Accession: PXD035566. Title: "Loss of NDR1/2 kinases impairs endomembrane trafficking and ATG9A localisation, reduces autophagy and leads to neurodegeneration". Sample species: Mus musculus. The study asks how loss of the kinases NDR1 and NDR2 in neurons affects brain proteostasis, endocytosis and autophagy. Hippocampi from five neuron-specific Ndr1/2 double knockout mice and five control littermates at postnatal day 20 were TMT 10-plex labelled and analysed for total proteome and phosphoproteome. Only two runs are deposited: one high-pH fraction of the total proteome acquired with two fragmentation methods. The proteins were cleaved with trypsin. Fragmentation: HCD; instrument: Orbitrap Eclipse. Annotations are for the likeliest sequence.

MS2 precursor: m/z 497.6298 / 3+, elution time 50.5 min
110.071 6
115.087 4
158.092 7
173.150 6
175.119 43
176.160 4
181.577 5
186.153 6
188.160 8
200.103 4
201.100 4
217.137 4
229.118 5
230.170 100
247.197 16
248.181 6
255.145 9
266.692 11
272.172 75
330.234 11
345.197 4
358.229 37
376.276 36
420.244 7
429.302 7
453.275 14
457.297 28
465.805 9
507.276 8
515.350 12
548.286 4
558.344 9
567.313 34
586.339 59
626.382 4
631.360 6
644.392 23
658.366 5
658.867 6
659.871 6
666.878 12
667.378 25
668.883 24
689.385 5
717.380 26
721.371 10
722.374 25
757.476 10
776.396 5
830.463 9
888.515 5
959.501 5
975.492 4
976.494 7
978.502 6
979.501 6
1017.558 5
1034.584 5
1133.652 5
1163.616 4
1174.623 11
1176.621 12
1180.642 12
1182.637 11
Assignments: intact tag = 230.170, y2++ = 266.692, a1 = 330.234, b1 = 358.229, y1 = 376.276, a2 = 429.302, y5++ = 453.275, b2 = 457.297, y2-NH3 = 515.350, a3 = 558.344, b3 = 586.339, y3-NH3 = 644.392, a4 = 689.385, b4 = 717.380, y4-NH3 = 757.476, b5 = 830.463, y5-NH3 = 888.515, b6 = 959.501, y6-NH3 = 1017.558, y6 = 1034.584, y7 = 1133.652
What it could be:
#1 (tmt)-QVEMLERK(tmt) (confidence 99%)
Mods: a TMT 6/10/11-plex tag on the N-terminus and a TMT 6/10/11-plex tag on K8 | Chemical formula: C59[13C]8H117N15[15N]2O18S | Explained intensity: 47% | Bonds covered: 7 of 7 | Protein match: IQ motif and SEC7 domain-containing protein 1 (Iqsec1, Q8R0S2) | Residues: 119-126 | Species: Mus musculus